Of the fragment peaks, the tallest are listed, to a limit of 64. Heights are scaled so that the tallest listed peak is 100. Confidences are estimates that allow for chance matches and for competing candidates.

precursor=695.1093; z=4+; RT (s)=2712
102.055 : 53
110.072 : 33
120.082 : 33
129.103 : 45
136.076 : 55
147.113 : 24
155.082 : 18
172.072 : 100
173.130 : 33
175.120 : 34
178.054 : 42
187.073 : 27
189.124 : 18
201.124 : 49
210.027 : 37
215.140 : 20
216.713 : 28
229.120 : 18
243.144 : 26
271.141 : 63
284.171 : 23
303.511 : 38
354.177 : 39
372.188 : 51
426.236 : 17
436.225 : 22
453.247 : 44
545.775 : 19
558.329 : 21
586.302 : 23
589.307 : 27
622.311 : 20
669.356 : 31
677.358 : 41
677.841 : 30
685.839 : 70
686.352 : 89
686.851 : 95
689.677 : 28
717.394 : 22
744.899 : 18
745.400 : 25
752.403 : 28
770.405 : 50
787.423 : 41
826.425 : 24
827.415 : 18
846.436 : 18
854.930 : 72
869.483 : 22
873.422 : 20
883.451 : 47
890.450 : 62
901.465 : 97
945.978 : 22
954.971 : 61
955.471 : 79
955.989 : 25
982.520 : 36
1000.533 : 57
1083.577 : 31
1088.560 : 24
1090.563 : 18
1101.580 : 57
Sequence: SGKLPGETVEAGYDLEYGKDTLAVHK
Match confidence: very likely
Modifications: none
Monoisotopic mass: 2776.3919 Da
Mass error: +5.8 ppm
Explained intensity: 31%
Protein match: Adenine phosphoribosyltransferase (apt, A0ABT6TDK1)
Position in protein: 80-105
Fragment annotation:
- immonium E, 102.06
- immonium H, 110.07
- y1-H2O+, 129.10
- immonium Y, 136.08
- y1+, 147.11
- y2+, 284.17
- b9-H2O++, 426.24
- y11-NH3++, 622.31
- b7+, 669.36
- y13++, 744.90
- y13++ iso1, 745.40
- b8-H2O+, 752.40
- b8+, 770.41
- y14++, 826.43
- y15++, 854.93
- b9+, 869.48
- y16++, 890.45
- y17-H2O++, 945.98
- y17++, 954.97
- y17++ iso1, 955.47

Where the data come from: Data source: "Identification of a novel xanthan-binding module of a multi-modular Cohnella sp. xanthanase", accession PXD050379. organism=Cohnella sp. The sample: strain: 56 VKM B-36720; genome: JAZDQE000000000; material: culture supernatant (secretome); extract: in-gel tryptic digest. Enzyme used for proteolysis: trypsin. Acquired on Q Exactive HF with HCD.